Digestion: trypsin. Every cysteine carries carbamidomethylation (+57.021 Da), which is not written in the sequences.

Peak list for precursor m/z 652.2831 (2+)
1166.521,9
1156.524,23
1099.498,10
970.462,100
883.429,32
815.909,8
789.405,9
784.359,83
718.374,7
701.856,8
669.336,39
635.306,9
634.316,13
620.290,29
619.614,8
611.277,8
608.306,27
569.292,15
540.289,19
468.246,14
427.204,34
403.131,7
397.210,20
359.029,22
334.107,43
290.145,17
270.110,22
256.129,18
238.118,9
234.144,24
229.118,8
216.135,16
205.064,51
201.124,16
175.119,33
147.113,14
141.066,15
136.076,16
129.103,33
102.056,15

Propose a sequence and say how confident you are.
- M(+15.99)GESVDELHDR | near certain, 99%

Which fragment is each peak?
102.056 -> imm E, 141.066 -> b2-CH4SO, 175.119 -> y1, 205.064 -> b2, 270.110 -> b3-CH4SO, 290.145 -> y2, 334.107 -> b3, 403.131 -> b4-H2O, 427.204 -> y3, 540.289 -> y4, 669.336 -> y5, 784.359 -> y6, 883.429 -> y7, 970.462 -> y8, 1099.498 -> y9, 1156.524 -> y10

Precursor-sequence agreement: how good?
The theoretical value, m/z 652.2828, yields a relative error of +0.5 ppm.

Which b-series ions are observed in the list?
b2 and b3.